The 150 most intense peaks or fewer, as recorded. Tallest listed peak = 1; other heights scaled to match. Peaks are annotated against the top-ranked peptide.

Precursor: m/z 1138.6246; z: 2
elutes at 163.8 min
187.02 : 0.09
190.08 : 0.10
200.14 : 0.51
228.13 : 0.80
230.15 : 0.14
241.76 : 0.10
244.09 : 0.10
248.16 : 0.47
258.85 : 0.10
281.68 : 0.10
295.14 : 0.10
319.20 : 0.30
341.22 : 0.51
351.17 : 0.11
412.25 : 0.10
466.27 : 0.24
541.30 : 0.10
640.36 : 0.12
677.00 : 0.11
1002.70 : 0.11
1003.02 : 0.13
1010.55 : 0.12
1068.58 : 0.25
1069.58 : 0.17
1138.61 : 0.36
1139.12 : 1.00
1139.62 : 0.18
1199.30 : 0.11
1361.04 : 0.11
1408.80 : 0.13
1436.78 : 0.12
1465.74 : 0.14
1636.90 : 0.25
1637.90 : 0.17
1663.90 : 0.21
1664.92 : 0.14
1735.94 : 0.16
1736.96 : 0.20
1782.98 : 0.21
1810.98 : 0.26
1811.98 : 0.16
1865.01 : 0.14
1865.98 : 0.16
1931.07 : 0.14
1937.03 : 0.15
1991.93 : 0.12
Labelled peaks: 248.16 y2 | 319.20 y3 | 466.27 y4 | 1735.94 y16 | 228.13 b2 | 341.22 b3 | 412.25 b4 | 541.30 b5 | 640.36 b6 | 1068.58 b10 | 1436.78 b14 | 1663.90 b16 | 1810.98 b17 | 230.15 y2-H2O | 200.14 a2 | 1782.98 a17 | 295.14 internal FF | 1069.58 b10 13C | 1664.92 b16 13C | 1736.96 y16 13C | 1811.98 b17 13C
Matches:
1) NLIAEVNASRPTAVNLFFATK: 99%
Modified residues: none
Calculated mass: 2275.2325 Da
Backbone bonds with an ion: 11 of 20
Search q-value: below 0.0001
Species: Chlorobaculum tepidum
Observed mass: 2275.235 Da

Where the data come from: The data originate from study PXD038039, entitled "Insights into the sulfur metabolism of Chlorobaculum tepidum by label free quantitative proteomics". The origin of the sample is Chlorobaculum tepidum TLS. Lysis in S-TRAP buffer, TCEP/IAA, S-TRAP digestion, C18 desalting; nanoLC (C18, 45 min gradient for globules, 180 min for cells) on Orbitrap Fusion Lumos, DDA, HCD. Conditions of this sample: material: whole cell lysate; time: 20 hours post incubation. The digestion used trypsin. The spectra were recorded with HCD fragmentation.